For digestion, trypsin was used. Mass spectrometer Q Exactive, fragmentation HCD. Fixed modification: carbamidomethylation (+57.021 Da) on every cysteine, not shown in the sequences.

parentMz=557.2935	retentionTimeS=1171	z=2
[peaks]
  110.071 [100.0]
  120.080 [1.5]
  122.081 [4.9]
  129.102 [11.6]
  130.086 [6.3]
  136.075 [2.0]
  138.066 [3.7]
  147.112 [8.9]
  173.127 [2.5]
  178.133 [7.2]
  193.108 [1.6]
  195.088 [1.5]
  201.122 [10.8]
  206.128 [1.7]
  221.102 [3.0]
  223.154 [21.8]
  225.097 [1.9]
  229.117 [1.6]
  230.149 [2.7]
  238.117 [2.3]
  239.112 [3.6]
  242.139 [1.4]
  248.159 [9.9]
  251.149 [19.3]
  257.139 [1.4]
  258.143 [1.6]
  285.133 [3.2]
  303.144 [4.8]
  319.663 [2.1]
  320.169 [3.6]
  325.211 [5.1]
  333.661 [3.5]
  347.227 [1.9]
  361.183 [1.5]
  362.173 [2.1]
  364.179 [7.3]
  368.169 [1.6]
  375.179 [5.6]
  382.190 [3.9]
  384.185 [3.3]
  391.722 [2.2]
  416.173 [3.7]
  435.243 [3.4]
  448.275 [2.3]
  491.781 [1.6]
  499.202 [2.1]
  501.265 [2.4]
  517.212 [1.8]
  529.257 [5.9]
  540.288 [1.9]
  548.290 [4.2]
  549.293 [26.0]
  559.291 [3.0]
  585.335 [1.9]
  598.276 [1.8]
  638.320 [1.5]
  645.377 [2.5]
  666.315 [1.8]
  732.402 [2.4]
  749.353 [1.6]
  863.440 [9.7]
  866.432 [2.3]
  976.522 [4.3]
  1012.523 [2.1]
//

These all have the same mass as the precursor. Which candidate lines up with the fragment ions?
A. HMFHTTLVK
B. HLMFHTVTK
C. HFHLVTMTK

Choice B, HLMFHTVTK.

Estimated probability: 0.99
Peak identities:
immonium H: 110.071
a2+: 223.154
b2+: 251.149
y1-H2O+: 129.102
int TV: 201.122
y2+: 248.159
y7+: 863.440
y1+: 147.112
b3-H2O+: 364.179
y1-NH3+: 130.086
b4+: 529.257
b6-H2O++: 375.179
y8+: 976.522
precursor-H2O++: 548.290
b3+: 382.190
int MFH: 416.173
int HT: 239.112
b5++: 333.661
b6++: 384.185
int FH: 285.133
int HT-H2O: 221.102
y2-H2O+: 230.149
int TV-CO: 173.127
a4+: 501.265
y6+: 732.402
y4+: 448.275
b7+: 866.432
y5+: 585.335
y3+: 347.227
b5+: 666.315
b6-H2O+: 749.353
immonium F: 120.080
a5+: 638.320
int FH-CO: 257.139